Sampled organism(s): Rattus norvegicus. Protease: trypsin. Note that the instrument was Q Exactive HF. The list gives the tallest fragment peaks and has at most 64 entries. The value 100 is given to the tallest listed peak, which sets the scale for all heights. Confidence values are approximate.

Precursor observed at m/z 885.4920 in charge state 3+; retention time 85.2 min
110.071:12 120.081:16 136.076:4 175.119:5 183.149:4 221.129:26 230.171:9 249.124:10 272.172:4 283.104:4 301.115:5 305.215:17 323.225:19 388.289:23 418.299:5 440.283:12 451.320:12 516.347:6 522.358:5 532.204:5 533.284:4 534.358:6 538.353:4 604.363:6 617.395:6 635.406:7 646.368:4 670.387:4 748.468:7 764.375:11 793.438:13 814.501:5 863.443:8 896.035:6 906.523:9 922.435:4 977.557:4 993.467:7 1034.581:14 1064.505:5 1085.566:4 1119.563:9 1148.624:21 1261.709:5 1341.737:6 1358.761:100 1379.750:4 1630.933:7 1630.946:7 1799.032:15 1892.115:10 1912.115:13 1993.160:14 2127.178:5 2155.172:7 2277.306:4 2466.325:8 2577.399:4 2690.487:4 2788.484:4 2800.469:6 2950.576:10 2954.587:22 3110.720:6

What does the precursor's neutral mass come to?
It is 2653.454 Da, since (m/z − 1.00728) × 3 gives that value.

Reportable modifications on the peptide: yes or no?
Yes, specifically a TMTpro tag on K9.

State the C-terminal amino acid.
Arginine (R).

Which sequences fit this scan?
1. TFEGNLTTK[TMTpro]PINGAIFIFNPR - firm, 99%

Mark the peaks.
120.081 → imm F
175.119 → y1
221.129 → a2
249.124 → b2
272.172 → y2
283.104 → internal-EGN-H2O
301.115 → internal-EGN
305.215 → intact tag
516.347 → internal-TK[TMTpro]-H2O
532.204 → b5-NH3
533.284 → y4
534.358 → internal-TK[TMTpro]
617.395 → internal-TTK[TMTpro]-H2O
635.406 → internal-TTK[TMTpro]
646.368 → y5
793.438 → y6
896.035 → y13++
906.523 → y7
977.557 → y8
1034.581 → y9
1148.624 → y10
1261.709 → y11
1341.737 → y12-NH3
1358.761 → y12
1892.115 → y14
1993.160 → y15
2277.306 → y18